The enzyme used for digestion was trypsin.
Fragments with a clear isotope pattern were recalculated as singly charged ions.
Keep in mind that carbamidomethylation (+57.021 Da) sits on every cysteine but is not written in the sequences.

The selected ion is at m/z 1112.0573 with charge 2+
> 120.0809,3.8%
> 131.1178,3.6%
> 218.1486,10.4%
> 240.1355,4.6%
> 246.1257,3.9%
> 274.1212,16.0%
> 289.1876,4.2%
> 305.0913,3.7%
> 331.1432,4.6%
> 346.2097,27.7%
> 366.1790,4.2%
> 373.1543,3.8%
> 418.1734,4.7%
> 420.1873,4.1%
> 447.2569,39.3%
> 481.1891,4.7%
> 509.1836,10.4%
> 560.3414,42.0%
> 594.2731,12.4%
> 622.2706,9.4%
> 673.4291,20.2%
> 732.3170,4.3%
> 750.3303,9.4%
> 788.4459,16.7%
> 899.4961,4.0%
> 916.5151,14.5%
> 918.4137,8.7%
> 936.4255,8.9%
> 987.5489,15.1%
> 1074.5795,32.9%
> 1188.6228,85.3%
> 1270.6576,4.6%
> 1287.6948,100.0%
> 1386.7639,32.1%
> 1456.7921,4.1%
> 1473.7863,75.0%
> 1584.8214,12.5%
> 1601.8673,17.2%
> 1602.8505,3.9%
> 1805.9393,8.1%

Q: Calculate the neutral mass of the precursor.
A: The value is 2222.100 Da, the product of (m/z − 1.00728) and 2.

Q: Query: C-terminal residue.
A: Residue: lysine (K).

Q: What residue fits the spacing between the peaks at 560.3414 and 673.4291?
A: Subtraction gives 113.0877, which matches the residue mass of leucine or isoleucine (L/I) (113.0841).

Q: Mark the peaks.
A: y2 at 218.15, y3 at 289.19, y4 at 346.21, y5 at 447.26, y6 at 560.34, y7 at 673.43, y8 at 788.45, y9 at 916.52, y10 at 987.55, y11 at 1074.58, y12 at 1188.62, y13 at 1287.69, y14 at 1386.76, y15 at 1473.79, y16 at 1601.87, y18 at 1805.94, b2 at 274.12, b3 at 331.14, b4 at 418.17, b6 at 622.27, b7 at 750.33, b9 at 936.43, y9-17 at 899.50, y13-17 at 1270.66, y16-17 at 1584.82, b7-18 at 732.32, b9-18 at 918.41, a2 at 246.13, a6 at 594.27, CGS internal at 305.09, SGFQ internal at 420.19, imm F at 120.08

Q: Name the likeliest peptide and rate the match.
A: LCGSGFQSVVNSAQDILTGAAK 0.99

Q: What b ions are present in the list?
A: b2, b3, b4, b6, b7 and b9.

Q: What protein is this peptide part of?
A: 3-ketoacyl-CoA thiolase, mitochondrial-like (LOC118265763, A0A9R0CZF8, Spodoptera frugiperda), residues 93 to 114 (shared; other genes: 2).

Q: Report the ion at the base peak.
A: The m/z 1287.6948 peak is y13, meaning the last 13 residues (VNSAQDILTGAAK), charge 1+.